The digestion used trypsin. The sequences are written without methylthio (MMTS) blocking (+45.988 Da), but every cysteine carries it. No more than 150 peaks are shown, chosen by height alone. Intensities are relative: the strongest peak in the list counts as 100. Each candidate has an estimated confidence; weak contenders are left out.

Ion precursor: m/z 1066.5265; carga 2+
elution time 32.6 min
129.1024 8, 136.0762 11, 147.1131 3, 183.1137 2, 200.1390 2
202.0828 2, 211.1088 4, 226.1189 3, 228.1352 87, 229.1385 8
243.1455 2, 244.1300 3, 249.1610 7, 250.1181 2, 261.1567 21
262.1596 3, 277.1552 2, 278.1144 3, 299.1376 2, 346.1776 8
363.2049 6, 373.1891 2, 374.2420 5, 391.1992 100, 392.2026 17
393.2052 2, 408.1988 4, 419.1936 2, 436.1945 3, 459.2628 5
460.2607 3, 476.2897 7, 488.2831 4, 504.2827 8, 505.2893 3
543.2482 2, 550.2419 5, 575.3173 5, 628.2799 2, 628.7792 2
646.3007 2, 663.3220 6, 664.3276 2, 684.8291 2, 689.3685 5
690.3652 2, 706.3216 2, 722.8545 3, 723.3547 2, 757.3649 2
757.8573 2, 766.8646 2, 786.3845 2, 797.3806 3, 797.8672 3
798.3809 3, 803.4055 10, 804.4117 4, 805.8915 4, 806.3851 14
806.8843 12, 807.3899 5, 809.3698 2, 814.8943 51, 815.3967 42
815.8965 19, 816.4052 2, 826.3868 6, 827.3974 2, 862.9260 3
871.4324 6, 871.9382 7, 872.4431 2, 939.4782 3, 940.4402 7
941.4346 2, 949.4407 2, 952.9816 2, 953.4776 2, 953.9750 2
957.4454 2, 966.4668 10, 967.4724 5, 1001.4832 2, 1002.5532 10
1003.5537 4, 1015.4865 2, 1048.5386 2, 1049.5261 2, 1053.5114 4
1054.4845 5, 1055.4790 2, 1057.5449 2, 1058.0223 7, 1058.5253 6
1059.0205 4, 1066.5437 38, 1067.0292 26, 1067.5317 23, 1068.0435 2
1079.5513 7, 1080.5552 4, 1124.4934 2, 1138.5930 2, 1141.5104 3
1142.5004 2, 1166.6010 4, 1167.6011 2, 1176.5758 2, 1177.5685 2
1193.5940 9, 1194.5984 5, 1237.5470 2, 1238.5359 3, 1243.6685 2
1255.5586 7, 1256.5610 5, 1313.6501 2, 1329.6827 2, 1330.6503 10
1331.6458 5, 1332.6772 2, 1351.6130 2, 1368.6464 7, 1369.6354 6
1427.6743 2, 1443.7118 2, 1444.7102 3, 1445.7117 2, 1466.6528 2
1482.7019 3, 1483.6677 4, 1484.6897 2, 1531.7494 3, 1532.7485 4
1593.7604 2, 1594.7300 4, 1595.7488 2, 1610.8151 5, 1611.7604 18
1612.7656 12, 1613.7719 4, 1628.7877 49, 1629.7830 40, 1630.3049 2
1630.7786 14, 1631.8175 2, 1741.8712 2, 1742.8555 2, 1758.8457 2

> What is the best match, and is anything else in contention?
LNYIPSNHNLYNNSNINK
Confidence: 0.99

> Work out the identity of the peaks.
ion	m/z
y(1)	147.1131
y(2)	261.1567
y(3)	374.2420
y(4)	488.2831
y(5)	575.3173
y(6)	689.3685
y(7)	803.4055
y(8)	966.4668
y(9)	1079.5513
y(10)	1193.5940
y(11)	1330.6503
y(12)	1444.7102
y(12)(2+)	722.8545
y(13)	1531.7494
y(14)	1628.7877
y(14)(2+)	814.8943
y(15)	1741.8712
y(15)(2+)	871.4324
y(16)(2+)	952.9816
b(2)	228.1352
b(3)	391.1992
b(4)	504.2827
b(8)	939.4782
b(9)	1053.5114
b(10)	1166.6010
b(11)	1329.6827
b(12)	1443.7118
b(15)	1758.8457
y(1)-18	129.1024
y(2)-18	243.1455
y(2)-17	244.1300
y(7)-17	786.3845
y(8)-17	949.4407
y(10)-17	1176.5758
y(12)-17	1427.6743
y(13)-18(2+)	757.3649
y(13)-17(2+)	757.8573
y(14)-17	1611.7604
y(14)-18(2+)	805.8915
y(14)-17(2+)	806.3851
y(15)-17(2+)	862.9260
y(17)-17(2+)	1001.4832
b(2)-17	211.1088
b(3)-18	373.1891
a(2)	200.1390
a(3)	363.2049
a(4)	476.2897
precursor-18(2+)	1057.5449
precursor-17(2+)	1058.0223
int. SN	202.0828
int. YI-28	249.1610
int. NY-28	250.1181
int. YI	277.1552
int. NY	278.1144
int. PSN	299.1376
int. PSNH	436.1945
int. PSNHN	550.2419
int. PSNHNL	663.3220
immonium Y	136.0762
b(2) iso1	229.1385
y(2) iso1	262.1596
b(3) iso1	392.2026
b(3) iso2	393.2052
b(4) iso1	505.2893
int. PSNHNL iso1	664.3276
y(12)(2+) iso1	723.3547
y(7) iso1	804.4117
y(14)-17(2+) iso1	806.8843
y(14)-17(2+) iso2	807.3899
y(14)(2+) iso1	815.3967
y(14)(2+) iso2	815.8965
y(14)(2+) iso3	816.4052
y(15)(2+) iso1	871.9382
y(15)(2+) iso2	872.4431
y(16)(2+) iso1	953.4776
y(16)(2+) iso2	953.9750
y(8) iso1	967.4724
precursor-17(2+) iso1	1058.5253
precursor-17(2+) iso2	1059.0205
y(9) iso1	1080.5552
b(10) iso1	1167.6011
y(10) iso1	1194.5984
y(11) iso1	1331.6458
y(12) iso1	1445.7117
y(13) iso1	1532.7485
y(14)-17 iso1	1612.7656
y(14)-17 iso2	1613.7719
y(14) iso1	1629.7830
y(14) iso2	1630.7786

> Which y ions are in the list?
y1, y2, y3, y4, y5, y6, y7, y8, y9, y10, y11, y12, y13, y14, y15 and y16.

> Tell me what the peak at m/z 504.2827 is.
m/z 504.2827 is labelled b(4), which refers to the first 4 residues (LNYI), charge 1+.